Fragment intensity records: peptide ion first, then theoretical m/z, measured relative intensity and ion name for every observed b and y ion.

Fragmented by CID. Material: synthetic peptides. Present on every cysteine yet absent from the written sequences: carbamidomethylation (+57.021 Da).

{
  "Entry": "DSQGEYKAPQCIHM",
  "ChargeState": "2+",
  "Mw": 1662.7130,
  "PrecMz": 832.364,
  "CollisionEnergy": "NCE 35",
  "ms2": [[287.117, 16, "y2"], [331.125, 1, "b3"], [388.146, 3, "b4"], [400.201, 3, "y3"], [440.196, 3, "b8^2"], [517.189, 9, "b5"], [552.751, 2, "b10^2"], [560.232, 9, "y4"], [574.273, 3, "y9^2"], [632.767, 3, "b11^2"], [638.794, 1, "y10^2"], [667.305, 12, "y11^2"], [680.252, 15, "b6"], [688.291, 3, "y5"], [689.309, 4, "b12^2"], [731.334, 9, "y12^2"], [757.838, 50, "b13^2"], [774.850, 70, "y13^2"], [785.343, 100, "y6"], [808.347, 8, "b7"], [856.380, 51, "y7"], [879.384, 52, "b8"], [976.437, 2, "b9"], [984.475, 26, "y8"], [1104.496, 8, "b10"], [1147.539, 30, "y9"], [1264.526, 6, "b11"], [1276.581, 3, "y10"], [1333.603, 9, "y11"], [1377.610, 38, "b12"], [1514.669, 1, "b13"]]
}

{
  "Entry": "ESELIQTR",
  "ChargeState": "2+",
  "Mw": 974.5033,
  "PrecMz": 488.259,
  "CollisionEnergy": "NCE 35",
  "ms2": [[175.119, 3, "y1"], [217.082, 2, "b2"], [259.158, 1, "y4^2"], [276.167, 25, "y2"], [315.700, 1, "y5^2"], [346.124, 3, "b3"], [380.222, 1, "y6^2"], [404.225, 100, "y3"], [423.738, 2, "y7^2"], [459.209, 5, "b4"], [517.309, 45, "y4"], [572.293, 6, "b5"], [630.393, 12, "y5"], [700.351, 2, "b6"], [759.436, 4, "y6"], [801.399, 1, "b7"], [846.468, 1, "y7"]]
}

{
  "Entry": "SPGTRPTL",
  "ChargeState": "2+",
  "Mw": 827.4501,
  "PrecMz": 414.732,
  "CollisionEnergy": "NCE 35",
  "ms2": [[132.102, 1, "y1"], [185.092, 19, "b2"], [233.150, 1, "y2"], [242.114, 4, "b3"], [243.655, 1, "y4^2"], [250.135, 1, "b5^2"], [294.179, 1, "y5^2"], [298.661, 1, "b6^2"], [322.690, 2, "y6^2"], [330.202, 10, "y3"], [343.161, 3, "b4"], [349.185, 11, "b7^2"], [371.216, 100, "y7^2"], [486.303, 10, "y4"], [499.262, 11, "b5"], [587.351, 11, "y5"], [596.315, 1, "b6"], [644.373, 66, "y6"], [697.363, 4, "b7"], [741.425, 2, "y7"]]
}

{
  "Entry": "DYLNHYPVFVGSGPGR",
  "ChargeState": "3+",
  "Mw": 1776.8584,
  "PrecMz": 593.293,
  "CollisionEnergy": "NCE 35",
  "ms2": [[175.119, 1, "y1"], [232.140, 1, "y2"], [237.127, 1, "y5^2"], [265.638, 1, "y6^2"], [279.098, 1, "b2"], [315.172, 4, "y7^2"], [322.145, 1, "b5^2"], [329.193, 5, "y3"], [386.215, 27, "y4"], [388.706, 12, "y8^2"], [392.182, 1, "b3"], [403.677, 1, "b6^2"], [438.240, 1, "y9^2"], [452.203, 3, "b7^2"], [473.247, 35, "y5"], [486.767, 1, "y10^2"], [501.738, 16, "b8^2"], [506.225, 1, "b4"], [530.268, 68, "y6"], [568.298, 3, "y11^2"], [575.272, 41, "b9^2"], [624.806, 100, "b10^2"], [629.337, 11, "y7"], [636.828, 1, "y12^2"], [643.283, 1, "b5"], [653.317, 67, "b11^2"], [693.849, 1, "y13^2"], [696.833, 52, "b12^2"], [725.344, 6, "b13^2"], [750.391, 4, "y14^2"], [773.870, 1, "b14^2"], [776.405, 10, "y8"], [802.381, 1, "b15^2"], [806.347, 2, "b6"], [831.923, 1, "y15^2"], [875.473, 1, "y9"], [903.400, 1, "b7"], [972.526, 1, "y10"], [1002.468, 16, "b8"], [1135.589, 1, "y11"], [1149.536, 11, "b9"], [1248.605, 1, "b10"], [1305.626, 1, "b11"]]
}

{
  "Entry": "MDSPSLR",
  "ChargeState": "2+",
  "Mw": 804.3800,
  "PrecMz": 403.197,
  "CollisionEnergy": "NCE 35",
  "ms2": [[175.119, 3, "y1"], [236.648, 1, "y4^2"], [247.075, 72, "b2"], [280.164, 8, "y5^2"], [288.203, 1, "y2"], [334.107, 18, "b3"], [375.235, 5, "y3"], [431.159, 1, "b4"], [472.288, 41, "y4"], [518.192, 1, "b5"], [559.320, 100, "y5"], [631.276, 1, "b6"], [674.347, 57, "y6"]]
}

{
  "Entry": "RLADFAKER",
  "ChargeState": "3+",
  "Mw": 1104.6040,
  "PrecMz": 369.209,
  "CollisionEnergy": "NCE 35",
  "ms2": [[171.118, 1, "b3^2"], [175.119, 6, "y1"], [216.632, 3, "y3^2"], [228.632, 1, "b4^2"], [252.150, 7, "y4^2"], [270.192, 1, "b2"], [302.166, 1, "b5^2"], [304.162, 12, "y2"], [325.685, 100, "y5^2"], [337.685, 1, "b6^2"], [341.230, 2, "b3"], [383.198, 1, "y6^2"], [401.732, 1, "b7^2"], [418.717, 1, "y7^2"], [432.257, 25, "y3"], [456.257, 61, "b4"], [466.253, 3, "b8^2"], [475.259, 3, "y8^2"], [503.294, 12, "y4"], [603.325, 11, "b5"], [650.362, 1, "y5"], [674.362, 5, "b6"], [765.389, 1, "y6"], [802.457, 1, "b7"], [836.426, 1, "y7"], [949.510, 1, "y8"]]
}

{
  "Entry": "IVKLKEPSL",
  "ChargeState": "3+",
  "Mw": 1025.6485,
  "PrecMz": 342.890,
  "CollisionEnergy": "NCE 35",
  "ms2": [[132.102, 15, "y1"], [171.131, 1, "b3^2"], [213.160, 15, "b2"], [219.134, 2, "y2"], [287.166, 1, "y5^2"], [291.721, 1, "b5^2"], [316.187, 3, "y3"], [341.255, 1, "b3"], [343.708, 1, "y6^2"], [356.242, 2, "b6^2"], [404.768, 2, "b7^2"], [407.755, 25, "y7^2"], [445.229, 1, "y4"], [448.284, 100, "b8^2"], [454.339, 1, "b4"], [457.289, 71, "y8^2"], [573.324, 1, "y5"], [582.434, 1, "b5"], [686.408, 2, "y6"], [711.476, 1, "b6"], [808.529, 1, "b7"]]
}

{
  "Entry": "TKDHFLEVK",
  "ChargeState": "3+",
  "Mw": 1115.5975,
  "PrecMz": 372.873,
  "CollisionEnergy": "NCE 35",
  "ms2": [[147.113, 6, "y1"], [173.092, 3, "b3^2"], [188.116, 1, "y3^2"], [230.150, 3, "b2"], [241.622, 11, "b4^2"], [246.181, 51, "y2"], [315.156, 12, "b5^2"], [318.192, 25, "y5^2"], [345.177, 1, "b3"], [371.698, 1, "b6^2"], [375.224, 1, "y3"], [386.721, 4, "y6^2"], [436.219, 100, "b7^2"], [444.235, 37, "y7^2"], [482.236, 19, "b4"], [485.753, 20, "b8^2"], [488.308, 21, "y4"], [508.282, 7, "y8^2"], [629.304, 2, "b5"], [635.376, 9, "y5"], [742.388, 1, "b6"], [772.435, 1, "y6"], [871.431, 2, "b7"], [887.462, 1, "y7"]]
}

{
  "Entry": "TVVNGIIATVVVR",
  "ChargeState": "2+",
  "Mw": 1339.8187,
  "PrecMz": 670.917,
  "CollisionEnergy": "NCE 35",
  "ms2": [[201.123, 4, "b2"], [274.187, 7, "y2"], [300.192, 9, "b3"], [373.256, 19, "y3"], [379.250, 1, "y7^2"], [414.235, 7, "b4"], [464.303, 2, "y9^2"], [471.256, 9, "b5"], [472.324, 26, "y4"], [521.324, 10, "y10^2"], [570.859, 63, "y11^2"], [573.372, 30, "y5"], [584.340, 33, "b6"], [620.393, 5, "y12^2"], [644.409, 62, "y6"], [697.424, 15, "b7"], [757.493, 100, "y7"], [768.461, 15, "b8"], [869.509, 14, "b9"], [870.577, 21, "y8"], [927.599, 28, "y9"], [968.578, 6, "b10"], [1041.641, 33, "y10"], [1067.646, 8, "b11"], [1140.710, 24, "y11"], [1166.714, 5, "b12"]]
}

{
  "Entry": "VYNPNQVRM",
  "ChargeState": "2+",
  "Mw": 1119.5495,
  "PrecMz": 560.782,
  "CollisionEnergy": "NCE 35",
  "ms2": [[263.139, 26, "b2"], [267.147, 1, "y4^2"], [306.159, 13, "y2"], [324.168, 1, "y5^2"], [372.695, 7, "y6^2"], [377.182, 29, "b3"], [405.228, 10, "y3"], [429.716, 60, "y7^2"], [474.235, 1, "b4"], [486.257, 19, "b8^2"], [511.248, 12, "y8^2"], [533.286, 8, "y4"], [588.278, 1, "b5"], [647.329, 4, "y5"], [716.336, 7, "b6"], [744.382, 100, "y6"], [815.405, 6, "b7"], [858.425, 67, "y7"], [971.506, 1, "b8"], [1021.488, 2, "y8"]]
}

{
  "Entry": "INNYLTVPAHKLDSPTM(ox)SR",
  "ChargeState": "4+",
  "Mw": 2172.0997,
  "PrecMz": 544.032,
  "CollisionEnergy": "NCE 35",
  "ms2": [[175.119, 1, "y1"], [205.097, 1, "y3^2"], [228.134, 5, "b2"], [262.151, 1, "y2"], [304.147, 2, "y5^2"], [342.177, 3, "b3"], [347.663, 1, "y6^2"], [405.177, 1, "y7^2"], [409.186, 2, "y3"], [420.212, 1, "y11^3"], [452.563, 89, "y12^3"], [455.594, 1, "b12^3"], [485.586, 6, "y13^3"], [493.937, 8, "b13^3"], [505.241, 5, "b4"], [510.234, 2, "y4"], [519.268, 4, "y14^3"], [522.947, 2, "b14^3"], [555.298, 1, "b15^3"], [556.963, 10, "y15^3"], [562.298, 1, "b10^2"], [588.981, 1, "b16^3"], [594.296, 4, "y10^2"], [607.287, 2, "y5"], [611.317, 3, "y16^3"], [618.325, 3, "b5"], [629.814, 5, "y11^2"], [637.993, 2, "b17^3"], [667.003, 1, "b18^3"], [678.340, 100, "y12^2"], [682.888, 2, "b12^2"], [687.346, 42, "y18^3"], [694.319, 6, "y6"], [719.372, 6, "b6"], [727.875, 6, "y13^2"], [740.401, 2, "b13^2"], [778.398, 9, "y14^2"], [809.346, 1, "y7"], [818.441, 3, "b7"], [832.444, 1, "b15^2"], [834.941, 6, "y15^2"], [915.493, 1, "b8"], [916.472, 1, "y16^2"], [922.430, 1, "y8"], [956.485, 1, "b17^2"], [973.494, 1, "y17^2"], [986.531, 1, "b9"], [1050.525, 1, "y9"], [1187.584, 1, "y10"]]
}

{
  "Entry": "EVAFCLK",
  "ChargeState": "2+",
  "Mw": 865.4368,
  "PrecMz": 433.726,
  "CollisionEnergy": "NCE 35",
  "ms2": [[147.113, 4, "y1"], [229.118, 3, "b2"], [260.197, 10, "y2"], [284.152, 1, "y4^2"], [300.155, 1, "b3"], [319.670, 27, "y5^2"], [369.204, 1, "y6^2"], [420.228, 100, "y3"], [447.224, 1, "b4"], [567.296, 29, "y4"], [607.254, 1, "b5"], [638.333, 28, "y5"], [720.339, 1, "b6"]]
}

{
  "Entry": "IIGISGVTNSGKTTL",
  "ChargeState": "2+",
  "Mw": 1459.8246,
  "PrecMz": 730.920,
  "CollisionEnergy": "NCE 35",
  "ms2": [[227.175, 10, "b2"], [233.150, 7, "y2"], [284.197, 19, "b3"], [334.197, 6, "y3"], [360.698, 1, "y7^2"], [397.281, 15, "b4"], [411.222, 1, "y8^2"], [462.292, 6, "y4"], [484.313, 8, "b5"], [489.267, 1, "y10^2"], [519.314, 14, "y5"], [532.783, 2, "y11^2"], [541.334, 5, "b6"], [564.325, 3, "b12^2"], [589.325, 7, "y12^2"], [606.346, 39, "y6"], [614.848, 8, "b13^2"], [617.836, 23, "y13^2"], [640.403, 31, "b7"], [674.378, 18, "y14^2"], [720.389, 21, "y7"], [741.451, 7, "b8"], [821.436, 64, "y8"], [855.493, 10, "b9"], [920.505, 12, "y9"], [942.525, 10, "b10"], [977.526, 44, "y10"], [999.547, 6, "b11"], [1064.558, 100, "y11"], [1127.642, 29, "b12"], [1177.642, 6, "y12"], [1228.690, 26, "b13"], [1234.664, 55, "y13"], [1329.737, 2, "b14"], [1347.748, 1, "y14"]]
}